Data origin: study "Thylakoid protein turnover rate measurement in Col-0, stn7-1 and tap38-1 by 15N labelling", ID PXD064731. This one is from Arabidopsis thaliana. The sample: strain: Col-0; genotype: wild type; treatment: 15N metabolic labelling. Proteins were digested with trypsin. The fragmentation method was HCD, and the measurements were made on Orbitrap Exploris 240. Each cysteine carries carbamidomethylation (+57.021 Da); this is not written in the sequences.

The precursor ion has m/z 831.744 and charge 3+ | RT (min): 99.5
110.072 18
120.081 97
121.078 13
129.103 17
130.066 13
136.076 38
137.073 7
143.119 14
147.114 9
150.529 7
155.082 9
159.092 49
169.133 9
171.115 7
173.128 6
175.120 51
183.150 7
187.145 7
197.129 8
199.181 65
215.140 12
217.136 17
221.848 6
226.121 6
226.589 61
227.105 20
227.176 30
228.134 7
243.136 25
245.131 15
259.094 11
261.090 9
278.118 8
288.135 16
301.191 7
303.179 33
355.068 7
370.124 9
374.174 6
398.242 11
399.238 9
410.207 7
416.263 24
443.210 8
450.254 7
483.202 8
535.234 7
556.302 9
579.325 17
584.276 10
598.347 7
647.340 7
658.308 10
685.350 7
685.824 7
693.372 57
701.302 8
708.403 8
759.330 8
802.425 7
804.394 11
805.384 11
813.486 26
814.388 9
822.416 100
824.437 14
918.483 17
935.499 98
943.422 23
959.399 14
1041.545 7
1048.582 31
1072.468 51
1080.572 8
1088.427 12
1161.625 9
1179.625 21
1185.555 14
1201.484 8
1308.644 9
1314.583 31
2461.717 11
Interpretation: LIAEEEEEEIEMLLENYLQR - 0.99
Explained intensity: 56% | Bonds covered: 16 of 19 | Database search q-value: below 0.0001 | Residues the ladder does not order: A3-E5
Assignments: y1 at 175.120, y2 at 303.179, y3 at 416.263, y4 at 579.325, y5 at 693.372, y6 at 822.416, y7 at 935.499, y8 at 1048.582, y9 at 1179.625, b2 at 227.176, b5 at 556.302, b6 at 685.350, b7 at 814.388, b8 at 943.422, b9 at 1072.468, b10 at 1185.555, b11 at 1314.583, y3-NH3 at 399.238, y6-H2O at 804.394, y6-NH3 at 805.384, y7-NH3 at 918.483, y9-H2O at 1161.625, a2 at 199.181, int. EI-CO at 215.140, int. ML-CO at 217.136, int. EI at 243.136, int. ML at 245.131, int. EE at 259.094, int. EM at 261.090, int. IEM at 374.174, imm(Y) at 136.076